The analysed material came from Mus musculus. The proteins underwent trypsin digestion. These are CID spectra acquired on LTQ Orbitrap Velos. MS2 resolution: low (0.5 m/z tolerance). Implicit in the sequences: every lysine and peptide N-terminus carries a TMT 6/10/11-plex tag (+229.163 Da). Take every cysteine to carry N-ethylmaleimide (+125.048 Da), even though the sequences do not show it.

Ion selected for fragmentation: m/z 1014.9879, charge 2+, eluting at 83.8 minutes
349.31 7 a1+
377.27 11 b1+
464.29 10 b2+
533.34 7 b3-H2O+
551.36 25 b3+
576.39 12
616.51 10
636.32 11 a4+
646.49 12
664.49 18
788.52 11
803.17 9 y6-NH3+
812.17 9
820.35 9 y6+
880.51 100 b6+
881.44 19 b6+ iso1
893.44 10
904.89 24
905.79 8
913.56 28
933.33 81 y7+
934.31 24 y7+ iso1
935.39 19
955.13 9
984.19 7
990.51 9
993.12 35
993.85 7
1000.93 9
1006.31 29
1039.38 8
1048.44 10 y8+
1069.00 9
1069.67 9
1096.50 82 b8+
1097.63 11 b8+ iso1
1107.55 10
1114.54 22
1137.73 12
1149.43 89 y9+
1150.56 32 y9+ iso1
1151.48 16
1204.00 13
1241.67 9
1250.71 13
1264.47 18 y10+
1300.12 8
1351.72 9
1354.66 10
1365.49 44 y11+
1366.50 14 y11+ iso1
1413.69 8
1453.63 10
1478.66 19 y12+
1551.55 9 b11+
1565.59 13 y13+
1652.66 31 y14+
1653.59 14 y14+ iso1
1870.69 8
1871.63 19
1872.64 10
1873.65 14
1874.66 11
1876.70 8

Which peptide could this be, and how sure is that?
FSSITDTDICNAMTR
Match confidence: 0.99

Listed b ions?
b1, b2, b3, b6, b8 and b11.